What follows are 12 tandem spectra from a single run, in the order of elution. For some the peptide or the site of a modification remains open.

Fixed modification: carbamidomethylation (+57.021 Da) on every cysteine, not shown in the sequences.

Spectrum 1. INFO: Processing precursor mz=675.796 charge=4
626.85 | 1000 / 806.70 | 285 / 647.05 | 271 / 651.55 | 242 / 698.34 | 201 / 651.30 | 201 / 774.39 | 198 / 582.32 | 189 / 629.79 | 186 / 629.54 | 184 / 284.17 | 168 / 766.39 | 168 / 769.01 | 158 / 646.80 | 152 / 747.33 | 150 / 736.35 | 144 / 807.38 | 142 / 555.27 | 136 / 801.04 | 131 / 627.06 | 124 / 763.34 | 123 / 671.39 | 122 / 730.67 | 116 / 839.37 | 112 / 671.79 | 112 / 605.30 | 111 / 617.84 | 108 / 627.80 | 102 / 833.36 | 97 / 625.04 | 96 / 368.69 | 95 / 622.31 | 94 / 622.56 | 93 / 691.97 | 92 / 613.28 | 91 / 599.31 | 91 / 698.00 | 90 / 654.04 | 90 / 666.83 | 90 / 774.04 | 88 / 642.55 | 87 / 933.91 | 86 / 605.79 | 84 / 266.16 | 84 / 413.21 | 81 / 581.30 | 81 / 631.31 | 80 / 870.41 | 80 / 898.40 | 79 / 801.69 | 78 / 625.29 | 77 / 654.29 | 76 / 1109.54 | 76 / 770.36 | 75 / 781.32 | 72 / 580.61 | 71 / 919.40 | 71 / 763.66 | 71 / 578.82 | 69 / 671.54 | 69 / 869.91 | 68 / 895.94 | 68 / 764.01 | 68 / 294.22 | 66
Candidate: SPLDQRS(ph)PYGSRS(ph)PFEHSVEHK
Estimated probability: 0.45
Runners-up: S(ph)PLDQRSPYGSRS(ph)PFEHSVEHK 0.20; SPLDQRS(ph)PYGS(ph)RSPFEHSVEHK 0.10
These differ only in where the modification sits.
Fragment annotation for the leading candidate: 266.16 (y2-H2O), 284.17 (y2), 368.69 (y6++), 413.21 (b4), 555.27 (y9++), 581.30 (y5-H2O), 599.31 (y5), 651.30 (parent-H3PO4++++), 651.55 (parent-H3PO4++++ 13C), 654.04 (y21++++), 654.29 (y21++++ 13C), 671.54 (parent-NH3++++), 671.79 (parent-NH3++++ 13C), 747.33 (b13-H3PO4++), 766.39 (b7-H3PO4), 839.37 (y20+++), 869.91 (y15-H3PO4++), 870.41 (y15-H3PO4++ 13C), 933.91 (b16-H3PO4++), 1109.54 (y9)

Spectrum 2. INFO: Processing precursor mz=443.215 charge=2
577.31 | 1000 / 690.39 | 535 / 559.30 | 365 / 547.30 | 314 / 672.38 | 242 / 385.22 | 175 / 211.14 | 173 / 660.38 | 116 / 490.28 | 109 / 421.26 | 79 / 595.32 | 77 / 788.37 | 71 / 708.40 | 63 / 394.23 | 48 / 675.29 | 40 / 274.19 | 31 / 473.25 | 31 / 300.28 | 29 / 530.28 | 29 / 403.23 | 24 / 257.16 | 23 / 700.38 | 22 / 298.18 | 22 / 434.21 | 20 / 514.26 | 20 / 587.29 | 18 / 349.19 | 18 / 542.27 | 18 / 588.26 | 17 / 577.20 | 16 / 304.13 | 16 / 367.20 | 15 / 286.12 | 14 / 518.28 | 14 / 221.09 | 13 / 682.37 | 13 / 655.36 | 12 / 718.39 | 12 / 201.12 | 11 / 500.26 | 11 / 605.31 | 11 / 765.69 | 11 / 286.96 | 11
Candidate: PLSS(ph)FVR
Estimated probability: 0.90
Modifications: phosphorylation on S4
Calculated monoisotopic mass: 884.4157 Da
Residues whose order the peaks leave open: V6-R7
Fragment annotation: 201.12 (int LS), 211.14 (b2), 257.16 (y2-NH3), 274.19 (y2), 286.12 (y4-NH3++), 298.18 (b3), 367.20 (b4-H3PO4), 394.23 (parent-H3PO4++), 421.26 (y3), 434.21 (parent-H2O++), 490.28 (y4-H3PO4), 514.26 (b5-H3PO4), 577.31 (y5-H3PO4), 588.26 (y4), 675.29 (y5), 690.39 (y6-H3PO4), 788.37 (y6)

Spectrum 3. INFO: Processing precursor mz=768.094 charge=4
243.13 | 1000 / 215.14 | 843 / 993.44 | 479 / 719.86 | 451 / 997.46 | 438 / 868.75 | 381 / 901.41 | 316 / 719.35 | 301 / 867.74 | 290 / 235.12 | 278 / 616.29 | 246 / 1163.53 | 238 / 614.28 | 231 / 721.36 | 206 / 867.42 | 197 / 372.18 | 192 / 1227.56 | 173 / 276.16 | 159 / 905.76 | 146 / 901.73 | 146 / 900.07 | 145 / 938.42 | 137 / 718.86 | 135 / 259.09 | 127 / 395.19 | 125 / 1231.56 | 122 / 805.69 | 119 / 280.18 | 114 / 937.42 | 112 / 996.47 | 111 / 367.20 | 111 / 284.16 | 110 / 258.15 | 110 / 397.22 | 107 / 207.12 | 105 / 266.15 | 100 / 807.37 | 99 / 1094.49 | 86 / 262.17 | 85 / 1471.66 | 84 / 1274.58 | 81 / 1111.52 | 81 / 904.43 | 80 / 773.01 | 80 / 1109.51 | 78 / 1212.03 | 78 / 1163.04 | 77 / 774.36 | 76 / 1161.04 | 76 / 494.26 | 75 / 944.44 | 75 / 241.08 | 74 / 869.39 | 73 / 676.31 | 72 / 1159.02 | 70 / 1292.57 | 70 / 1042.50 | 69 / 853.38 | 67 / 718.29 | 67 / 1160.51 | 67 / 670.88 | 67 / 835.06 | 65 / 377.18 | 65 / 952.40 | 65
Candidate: IEEPSVVETTHQDS(ph)PLPHPESTTSDEK
Estimated probability: 0.65
Runners-up: IEEPSVVET(ph)THQDSPLPHPESTTSDEK 0.10; IEEPS(ph)VVETTHQDSPLPHPESTTSDEK 0.05; IEEPSVVETT(ph)HQDSPLPHPESTTSDEK 0.05
These differ only in where the modification sits.
Taxon: Homo sapiens
Fragment annotation for the leading candidate: 215.14 (a2), 243.13 (b2), 258.15 (y2-H2O), 266.15 (int PSV-H2O), 276.16 (y2), 284.16 (int PSV), 372.18 (b3), 614.28 (y11++), 719.35 (y13++), 719.86 (y13++ 13C), 805.69 (y21+++), 900.07 (y24+++), 993.44 (y9), 1109.51 (y20-H3PO4++), 1159.02 (y21-H3PO4++), 1227.56 (y11), 1292.57 (y23-NH3++)

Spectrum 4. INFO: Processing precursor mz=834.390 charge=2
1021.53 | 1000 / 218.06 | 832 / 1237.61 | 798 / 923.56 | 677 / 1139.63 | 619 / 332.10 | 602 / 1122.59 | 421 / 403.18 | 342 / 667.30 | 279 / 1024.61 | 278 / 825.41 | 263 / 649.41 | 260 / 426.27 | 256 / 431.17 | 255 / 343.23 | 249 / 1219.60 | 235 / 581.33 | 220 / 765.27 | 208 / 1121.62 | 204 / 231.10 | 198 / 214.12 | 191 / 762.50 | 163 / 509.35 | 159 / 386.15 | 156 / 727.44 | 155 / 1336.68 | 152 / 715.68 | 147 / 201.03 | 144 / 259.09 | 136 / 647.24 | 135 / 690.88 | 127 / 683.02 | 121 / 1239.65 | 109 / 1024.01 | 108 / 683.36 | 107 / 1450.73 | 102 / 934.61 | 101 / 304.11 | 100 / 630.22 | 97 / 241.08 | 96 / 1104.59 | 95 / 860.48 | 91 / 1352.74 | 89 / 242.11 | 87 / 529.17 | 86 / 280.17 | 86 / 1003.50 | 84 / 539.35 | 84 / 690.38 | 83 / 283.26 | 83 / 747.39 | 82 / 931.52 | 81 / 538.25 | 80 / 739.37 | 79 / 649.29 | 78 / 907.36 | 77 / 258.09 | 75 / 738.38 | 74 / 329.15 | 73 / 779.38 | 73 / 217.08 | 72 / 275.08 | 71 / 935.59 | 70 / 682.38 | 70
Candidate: GCNVDTPVSTLT(ph)PVK
Estimated probability: 0.98
Modifications: phosphorylation on T12
Calculated monoisotopic mass: 1666.7637 Da
Taxon: Homo sapiens
Residues whose order the peaks leave open: G1-C2, D5-T6, P7-V8, T10-T12, P13-K15
Fragment annotation: 214.12 (int NV), 217.08 (int DT), 218.06 (b2), 275.08 (int CN), 304.11 (a3), 329.15 (int NVD), 332.10 (b3), 343.23 (y3), 403.18 (a4), 426.27 (y4-H3PO4), 431.17 (b4), 529.17 (b5-NH3), 539.35 (y5-H3PO4), 630.22 (b6-NH3), 647.24 (b6), 727.44 (y7-H3PO4), 738.38 (y6), 825.41 (y7), 923.56 (y9-H3PO4), 1021.53 (y9), 1024.61 (y10-H3PO4), 1139.63 (y11-H3PO4), 1219.60 (y11-H2O), 1237.61 (y11), 1336.68 (y12), 1352.74 (y13-H3PO4), 1450.73 (y13)

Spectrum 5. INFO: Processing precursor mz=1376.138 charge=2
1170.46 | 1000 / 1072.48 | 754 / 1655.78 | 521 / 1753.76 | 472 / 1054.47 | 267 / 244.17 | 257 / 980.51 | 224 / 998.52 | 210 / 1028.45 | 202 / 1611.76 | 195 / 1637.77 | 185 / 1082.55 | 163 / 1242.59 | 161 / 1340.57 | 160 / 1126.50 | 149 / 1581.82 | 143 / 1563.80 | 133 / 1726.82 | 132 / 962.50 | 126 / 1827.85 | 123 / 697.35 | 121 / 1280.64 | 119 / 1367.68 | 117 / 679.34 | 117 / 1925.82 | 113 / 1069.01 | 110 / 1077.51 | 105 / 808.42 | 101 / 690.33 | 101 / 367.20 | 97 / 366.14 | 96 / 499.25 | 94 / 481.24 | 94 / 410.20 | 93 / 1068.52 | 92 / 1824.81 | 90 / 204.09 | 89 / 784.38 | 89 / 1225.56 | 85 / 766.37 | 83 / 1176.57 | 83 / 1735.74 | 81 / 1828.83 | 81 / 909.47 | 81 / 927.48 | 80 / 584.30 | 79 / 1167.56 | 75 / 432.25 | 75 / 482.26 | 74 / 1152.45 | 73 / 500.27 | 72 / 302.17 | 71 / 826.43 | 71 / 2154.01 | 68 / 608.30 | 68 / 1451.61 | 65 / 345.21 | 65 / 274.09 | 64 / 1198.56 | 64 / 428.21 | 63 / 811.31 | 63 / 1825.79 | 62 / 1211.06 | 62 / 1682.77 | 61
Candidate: TLSPTPASATAPTSQGIPTS(ph)DEESTPK
Estimated probability: 0.75
Runners-up: TLSPTPASATAPTSQGIPT(ph)SDEESTPK 0.15
These differ only in where the modification sits.
Taxon: Homo sapiens
Fragment annotation for the leading candidate: 244.17 (y2), 302.17 (b3), 345.21 (y3), 367.20 (int PTPA), 428.21 (int PASAT), 432.25 (y4), 482.26 (b5-H2O), 499.25 (int PASATA), 500.27 (b5), 584.30 (int PTSQGI), 690.33 (y6), 808.42 (b9-H2O), 826.43 (b9), 909.47 (b10-H2O), 927.48 (b10), 980.51 (b11-H2O), 998.52 (b11), 1072.48 (y10-H3PO4), 1077.51 (y22-H3PO4++), 1126.50 (y22++), 1152.45 (y10-H2O), 1170.46 (y10), 1176.57 (y24-H3PO4++), 1225.56 (y24++), 1242.59 (y12-H3PO4), 1340.57 (y12), 1451.61 (y13-NH3), 1563.80 (b17-H2O), 1581.82 (b17), 1655.78 (y16-H3PO4), 1726.82 (y17-H3PO4), 1735.74 (y16-H2O), 1753.76 (y16), 1824.81 (y17), 1827.85 (y18-H3PO4), 1925.82 (y18), 2154.01 (y22-H3PO4)

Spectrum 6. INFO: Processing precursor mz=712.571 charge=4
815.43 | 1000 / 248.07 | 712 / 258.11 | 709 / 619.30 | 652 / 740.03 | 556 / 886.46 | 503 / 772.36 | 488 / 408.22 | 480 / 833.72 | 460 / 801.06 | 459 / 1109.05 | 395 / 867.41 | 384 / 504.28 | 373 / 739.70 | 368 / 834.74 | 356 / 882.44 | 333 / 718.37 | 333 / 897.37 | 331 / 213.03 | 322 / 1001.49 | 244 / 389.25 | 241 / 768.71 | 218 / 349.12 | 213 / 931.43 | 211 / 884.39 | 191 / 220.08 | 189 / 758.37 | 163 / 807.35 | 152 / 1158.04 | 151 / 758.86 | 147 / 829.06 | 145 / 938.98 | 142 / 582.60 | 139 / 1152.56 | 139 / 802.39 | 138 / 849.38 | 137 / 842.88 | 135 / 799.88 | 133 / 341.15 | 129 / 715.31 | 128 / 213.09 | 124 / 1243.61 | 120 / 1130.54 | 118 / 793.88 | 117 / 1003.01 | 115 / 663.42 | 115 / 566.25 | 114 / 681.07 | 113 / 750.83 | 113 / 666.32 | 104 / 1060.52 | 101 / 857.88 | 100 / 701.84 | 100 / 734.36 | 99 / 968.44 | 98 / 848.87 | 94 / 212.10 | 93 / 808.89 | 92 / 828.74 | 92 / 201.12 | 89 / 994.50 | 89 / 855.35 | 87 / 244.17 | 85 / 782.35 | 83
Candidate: SCTPSPDQISHRAS(ph)LEDAPVDDLTR
Estimated probability: 0.60
Runners-up: SCTPSPDQIS(ph)HRASLEDAPVDDLTR 0.35
These differ only in where the modification sits.
Taxon: Homo sapiens
Fragment annotation for the leading candidate: 201.12 (int IS), 213.09 (int PD), 220.08 (a2), 248.07 (b2), 341.15 (int PDQ), 349.12 (b3), 389.25 (y3), 408.22 (y7++), 504.28 (y4), 619.30 (y5), 718.37 (y6), 772.36 (y20+++), 815.43 (y7), 833.72 (y22+++), 867.41 (y23+++), 882.44 (y16-H3PO4++), 886.46 (y8), 931.43 (y16++), 938.98 (y17-H3PO4++), 1001.49 (y9), 1003.01 (y18-H3PO4++), 1060.52 (y19-H3PO4++), 1109.05 (y20-H3PO4++), 1130.54 (y10), 1152.56 (y21-H3PO4++), 1158.04 (y20++), 1243.61 (y11)

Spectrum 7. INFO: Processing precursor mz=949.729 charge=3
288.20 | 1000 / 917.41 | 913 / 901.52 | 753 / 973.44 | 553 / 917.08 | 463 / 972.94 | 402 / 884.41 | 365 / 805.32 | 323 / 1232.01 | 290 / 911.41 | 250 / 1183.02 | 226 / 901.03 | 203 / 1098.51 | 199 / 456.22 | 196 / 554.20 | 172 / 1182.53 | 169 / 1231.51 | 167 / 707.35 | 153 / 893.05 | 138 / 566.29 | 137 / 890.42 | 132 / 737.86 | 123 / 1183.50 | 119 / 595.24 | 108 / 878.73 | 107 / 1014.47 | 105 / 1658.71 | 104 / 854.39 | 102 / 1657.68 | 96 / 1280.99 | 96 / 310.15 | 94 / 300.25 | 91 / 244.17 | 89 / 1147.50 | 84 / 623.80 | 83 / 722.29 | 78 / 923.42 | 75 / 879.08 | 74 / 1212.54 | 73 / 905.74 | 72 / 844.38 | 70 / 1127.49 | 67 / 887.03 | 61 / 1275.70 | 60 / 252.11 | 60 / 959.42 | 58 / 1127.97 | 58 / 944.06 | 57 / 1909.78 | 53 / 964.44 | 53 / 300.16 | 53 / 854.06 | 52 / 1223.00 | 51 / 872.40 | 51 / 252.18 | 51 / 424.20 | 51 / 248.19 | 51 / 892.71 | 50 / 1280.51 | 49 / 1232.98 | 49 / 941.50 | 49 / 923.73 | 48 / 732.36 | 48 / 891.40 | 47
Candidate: TDRT(ph)PAT(ph)PEEDLDDATAREEADLR
Estimated probability: 0.85
Modifications: phosphorylation on T4 and phosphorylation on T7
Calculated monoisotopic mass: 2846.1645 Da
Taxon: Homo sapiens
Residues whose order the peaks leave open: T1-T4, P5-A6, P8-D11, L12-D13, A15-R18, E19-A21, L23-R24
Fragment annotation: 288.20 (y2), 300.16 (int ADL), 456.22 (b4-H3PO4), 554.20 (b4), 566.29 (y10++), 623.80 (y11++), 722.29 (b6), 732.36 (y6), 737.86 (y13++), 805.32 (b7-H3PO4), 917.08 (parent-H3PO4+++), 917.41 (parent-H3PO4+++ 13C), 944.06 (parent-NH3+++), 964.44 (y17-NH3++), 972.94 (y17++), 973.44 (y17++ 13C), 1014.47 (y18-H3PO4++), 1098.51 (y20-H3PO4++), 1147.50 (y20++), 1223.00 (b21++), 1231.51 (b22-H3PO4++), 1232.01 (b22-H3PO4++ 13C), 1280.51 (b22++)

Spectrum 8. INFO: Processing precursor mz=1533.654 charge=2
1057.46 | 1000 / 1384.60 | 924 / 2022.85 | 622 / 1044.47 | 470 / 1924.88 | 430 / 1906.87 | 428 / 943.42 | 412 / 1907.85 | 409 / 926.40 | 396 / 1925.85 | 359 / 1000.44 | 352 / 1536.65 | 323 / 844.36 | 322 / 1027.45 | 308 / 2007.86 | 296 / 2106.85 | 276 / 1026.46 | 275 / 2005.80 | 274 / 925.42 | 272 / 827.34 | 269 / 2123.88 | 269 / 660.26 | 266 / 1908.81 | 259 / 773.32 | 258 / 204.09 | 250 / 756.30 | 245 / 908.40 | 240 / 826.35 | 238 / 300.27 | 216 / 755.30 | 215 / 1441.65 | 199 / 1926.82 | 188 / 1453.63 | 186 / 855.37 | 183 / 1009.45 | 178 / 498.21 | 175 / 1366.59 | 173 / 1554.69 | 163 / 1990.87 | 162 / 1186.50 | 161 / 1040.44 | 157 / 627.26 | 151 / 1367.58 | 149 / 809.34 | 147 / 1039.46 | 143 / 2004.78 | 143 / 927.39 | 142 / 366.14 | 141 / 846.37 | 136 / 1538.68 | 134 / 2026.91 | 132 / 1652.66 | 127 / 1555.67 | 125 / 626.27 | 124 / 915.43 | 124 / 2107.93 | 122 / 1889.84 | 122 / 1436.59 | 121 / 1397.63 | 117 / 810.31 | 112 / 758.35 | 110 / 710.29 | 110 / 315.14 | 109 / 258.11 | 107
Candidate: ANGSWQEAVTPSSVTS(ph)PTEGPGSVHSDTSN
Estimated probability: 0.90
Modifications: phosphorylation on S16
Calculated monoisotopic mass: 3065.2887 Da
Taxon: Homo sapiens
Residues whose order the peaks leave open: A1-E7, P11-V14, T15-S16, P17-T18, P21-G22, S23-V24, H25-N30
Fragment annotation: 258.11 (int QE), 315.14 (int WQ), 498.21 (b5-H2O), 626.27 (b6-H2O), 627.26 (b6-NH3), 660.26 (y6), 755.30 (b7-H2O), 756.30 (b7-NH3), 773.32 (b7), 826.35 (b8-H2O), 827.34 (b8-NH3), 844.36 (b8), 846.37 (y8), 915.43 (a9), 925.42 (b9-H2O), 926.40 (b9-NH3), 943.42 (b9), 1000.44 (y10), 1026.46 (b10-H2O), 1027.45 (b10-NH3), 1039.46 (y11-H2O), 1040.44 (y11-NH3), 1044.47 (b10), 1057.46 (y11), 1186.50 (y12), 1366.59 (y14-H2O), 1367.58 (y14-NH3), 1384.60 (y14), 1397.63 (b14-NH3), 1453.63 (y15-H3PO4), 1554.69 (y16-H3PO4), 1652.66 (y16), 1924.88 (y20-H3PO4), 2004.78 (y20-H2O), 2005.80 (y20-NH3), 2022.85 (y20), 2106.85 (y21-NH3), 2123.88 (y21)

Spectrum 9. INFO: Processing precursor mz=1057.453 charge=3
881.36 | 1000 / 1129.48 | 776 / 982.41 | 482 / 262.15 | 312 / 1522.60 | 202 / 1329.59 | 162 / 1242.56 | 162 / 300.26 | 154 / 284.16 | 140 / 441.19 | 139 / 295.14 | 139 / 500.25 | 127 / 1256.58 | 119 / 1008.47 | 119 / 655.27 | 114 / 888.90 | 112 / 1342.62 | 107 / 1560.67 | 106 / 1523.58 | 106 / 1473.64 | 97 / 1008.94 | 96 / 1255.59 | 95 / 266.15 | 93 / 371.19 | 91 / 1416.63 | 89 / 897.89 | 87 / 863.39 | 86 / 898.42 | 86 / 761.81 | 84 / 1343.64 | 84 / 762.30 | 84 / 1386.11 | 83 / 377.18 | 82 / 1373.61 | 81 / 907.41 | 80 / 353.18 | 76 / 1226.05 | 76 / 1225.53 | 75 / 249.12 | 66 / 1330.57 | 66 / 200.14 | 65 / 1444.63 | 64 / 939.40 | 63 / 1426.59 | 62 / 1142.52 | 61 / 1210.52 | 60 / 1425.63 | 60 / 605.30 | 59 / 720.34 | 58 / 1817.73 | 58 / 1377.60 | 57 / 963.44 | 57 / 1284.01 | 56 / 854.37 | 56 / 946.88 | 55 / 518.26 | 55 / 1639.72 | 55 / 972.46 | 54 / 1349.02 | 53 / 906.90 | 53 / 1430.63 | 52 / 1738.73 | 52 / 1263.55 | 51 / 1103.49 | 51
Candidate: SPVSFSPTDHSLSTS(ph)SGSSIFTPEYDDSR
Estimated probability: 0.50
Runners-up: SPVSFSPTDHSLST(ph)SSGSSIFTPEYDDSR 0.20; SPVSFSPTDHSLSTSS(ph)GSSIFTPEYDDSR 0.15; SPVSFSPTDHSLS(ph)TSSGSSIFTPEYDDSR 0.10
These differ only in where the modification sits.
Taxon: Homo sapiens
Fragment annotation for the leading candidate: 249.12 (int FT), 262.15 (y2), 266.15 (b3-H2O), 284.16 (b3), 353.18 (b4-H2O), 371.19 (b4), 377.18 (y3), 441.19 (y7++), 500.25 (b5-H2O), 518.26 (b5), 605.30 (b6), 655.27 (y5), 881.36 (y7), 972.46 (b20-H3PO4++), 982.41 (y8), 1129.48 (y9), 1142.52 (b11), 1225.53 (y10-NH3), 1242.56 (y10), 1255.59 (b12), 1329.59 (y11), 1342.62 (b13), 1416.63 (y12), 1444.63 (y27-H3PO4++), 1473.64 (y13), 1560.67 (y14)

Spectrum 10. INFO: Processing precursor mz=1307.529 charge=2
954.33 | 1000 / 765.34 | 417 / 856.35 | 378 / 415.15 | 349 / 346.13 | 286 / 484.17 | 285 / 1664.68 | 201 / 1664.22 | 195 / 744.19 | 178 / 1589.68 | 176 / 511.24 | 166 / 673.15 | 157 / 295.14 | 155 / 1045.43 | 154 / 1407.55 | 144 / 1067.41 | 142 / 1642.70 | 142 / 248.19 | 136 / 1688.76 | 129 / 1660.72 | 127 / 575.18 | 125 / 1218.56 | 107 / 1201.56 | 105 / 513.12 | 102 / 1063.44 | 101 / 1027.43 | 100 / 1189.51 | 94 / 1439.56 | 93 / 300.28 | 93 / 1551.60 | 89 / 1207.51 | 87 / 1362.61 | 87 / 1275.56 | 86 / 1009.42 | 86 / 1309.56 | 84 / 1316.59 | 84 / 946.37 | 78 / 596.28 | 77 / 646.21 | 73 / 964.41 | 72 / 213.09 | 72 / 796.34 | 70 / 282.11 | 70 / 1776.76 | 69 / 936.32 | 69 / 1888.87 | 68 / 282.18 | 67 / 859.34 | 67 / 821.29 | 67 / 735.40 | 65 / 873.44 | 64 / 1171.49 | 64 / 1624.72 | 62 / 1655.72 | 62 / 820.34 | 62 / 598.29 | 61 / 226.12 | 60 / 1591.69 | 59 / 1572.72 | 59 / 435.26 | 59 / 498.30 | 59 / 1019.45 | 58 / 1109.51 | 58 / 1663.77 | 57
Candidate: DLGDGSSSTGSVGSPDQLPLACS(ph)PDD
Estimated probability: 0.90
Modifications: phosphorylation on S23
Calculated monoisotopic mass: 2613.0426 Da
Taxon: Homo sapiens
Residues whose order the peaks leave open: D1-T9, G10-V12, G13-S14, P15-Q17, P19-L20, P24-D26
Fragment annotation: 213.09 (int PD), 282.18 (int PLA), 346.13 (y3), 415.15 (y4-H3PO4), 513.12 (y4), 575.18 (y5-H3PO4), 646.21 (y6-H3PO4), 673.15 (y5), 744.19 (y6), 820.34 (b9), 856.35 (y8-H3PO4), 859.34 (b10-H2O), 936.32 (y8-H2O), 946.37 (b11-H2O), 954.33 (y8), 1045.43 (b12-H2O), 1063.44 (b12), 1067.41 (y9), 1189.51 (b14-H2O), 1207.51 (b14), 1309.56 (y12-H3PO4), 1407.55 (y12), 1551.60 (y14), 1642.70 (b18-H2O), 1660.72 (b18)

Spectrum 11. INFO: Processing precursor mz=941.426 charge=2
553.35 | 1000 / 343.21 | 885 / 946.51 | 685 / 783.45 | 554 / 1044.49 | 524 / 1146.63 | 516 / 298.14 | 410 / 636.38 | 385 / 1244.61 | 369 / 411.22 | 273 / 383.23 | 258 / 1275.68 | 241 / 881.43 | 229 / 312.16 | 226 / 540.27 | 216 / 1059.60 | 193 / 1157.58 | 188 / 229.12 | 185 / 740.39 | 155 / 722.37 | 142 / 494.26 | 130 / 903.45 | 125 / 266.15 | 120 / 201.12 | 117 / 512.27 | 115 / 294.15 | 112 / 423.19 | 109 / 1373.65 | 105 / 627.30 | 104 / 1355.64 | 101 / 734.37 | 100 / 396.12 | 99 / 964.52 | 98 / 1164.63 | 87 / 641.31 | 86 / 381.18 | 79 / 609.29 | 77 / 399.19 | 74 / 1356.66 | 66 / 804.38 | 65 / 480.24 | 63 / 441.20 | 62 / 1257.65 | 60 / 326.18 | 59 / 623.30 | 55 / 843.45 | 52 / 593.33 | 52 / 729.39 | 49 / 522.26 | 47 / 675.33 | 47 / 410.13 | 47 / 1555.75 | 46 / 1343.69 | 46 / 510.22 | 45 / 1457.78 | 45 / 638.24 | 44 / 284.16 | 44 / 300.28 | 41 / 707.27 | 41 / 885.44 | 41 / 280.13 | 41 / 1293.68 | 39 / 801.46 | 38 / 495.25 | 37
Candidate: VES(ph)LESLYFT(ph)PIPAR
Estimated probability: 0.99
Modifications: phosphorylation on S3 and phosphorylation on T10
Calculated monoisotopic mass: 1880.8362 Da
Taxon: Homo sapiens
Residues whose order the peaks leave open: V1-E2, P11-I12, P13-R15
Fragment annotation: 201.12 (a2), 229.12 (b2), 298.14 (b3-H3PO4), 326.18 (y3-NH3), 343.21 (y3), 396.12 (b3), 410.13 (int ES(ph)L), 411.22 (b4-H3PO4), 540.27 (b5-H3PO4), 553.35 (y5), 627.30 (b6-H3PO4), 636.38 (y6-H3PO4), 638.24 (b5), 707.27 (b6-H2O), 734.37 (y6), 740.39 (b7-H3PO4), 783.45 (y7-H3PO4), 881.43 (y7), 903.45 (b8-H3PO4), 946.51 (y8-H3PO4), 1044.49 (y8), 1059.60 (y9-H3PO4), 1146.63 (y10-H3PO4), 1157.58 (y9), 1244.61 (y10), 1275.68 (y11-H3PO4), 1355.64 (y11-H2O), 1373.65 (y11), 1555.75 (y13-H3PO4)

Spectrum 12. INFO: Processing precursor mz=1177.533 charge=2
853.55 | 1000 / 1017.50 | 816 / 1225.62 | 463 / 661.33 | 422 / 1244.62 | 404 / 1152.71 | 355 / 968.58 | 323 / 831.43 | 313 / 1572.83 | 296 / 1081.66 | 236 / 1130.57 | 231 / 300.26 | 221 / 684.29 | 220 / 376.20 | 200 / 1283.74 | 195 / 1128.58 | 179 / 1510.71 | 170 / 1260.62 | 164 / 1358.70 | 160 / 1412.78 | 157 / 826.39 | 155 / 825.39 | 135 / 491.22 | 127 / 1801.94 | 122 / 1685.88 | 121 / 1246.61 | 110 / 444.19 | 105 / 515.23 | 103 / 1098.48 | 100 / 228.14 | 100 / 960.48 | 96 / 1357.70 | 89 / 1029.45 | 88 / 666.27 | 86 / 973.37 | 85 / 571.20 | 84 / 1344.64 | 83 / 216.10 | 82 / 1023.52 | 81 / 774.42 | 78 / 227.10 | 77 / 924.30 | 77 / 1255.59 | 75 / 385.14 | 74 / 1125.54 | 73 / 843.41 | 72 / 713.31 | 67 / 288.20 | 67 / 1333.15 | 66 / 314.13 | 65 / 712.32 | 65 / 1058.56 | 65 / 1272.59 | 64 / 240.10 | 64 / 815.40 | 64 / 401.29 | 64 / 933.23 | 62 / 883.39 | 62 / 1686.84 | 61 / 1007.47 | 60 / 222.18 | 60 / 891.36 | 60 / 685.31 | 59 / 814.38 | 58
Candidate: GEAS(ph)EDLCEMALDPELLLLR
Estimated probability: 0.99
Modifications: phosphorylation on S4
Calculated monoisotopic mass: 2353.0583 Da
Taxon: Homo sapiens
Residues whose order the peaks leave open: G1-C8, P14-L17, L19-R20
Fragment annotation: 240.10 (b3-H2O), 288.20 (y2), 401.29 (y3), 571.20 (b6-H3PO4), 684.29 (b7-H3PO4), 853.55 (y7), 968.58 (y8), 1081.66 (y9), 1152.71 (y10), 1283.74 (y11), 1412.78 (y12)

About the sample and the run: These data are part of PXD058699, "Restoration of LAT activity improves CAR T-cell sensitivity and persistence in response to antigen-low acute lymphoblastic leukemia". Origin (species): Homo sapiens. Protein cleavage by trypsin. The instrument was Q Exactive HF-X, and the fragmentation method was HCD.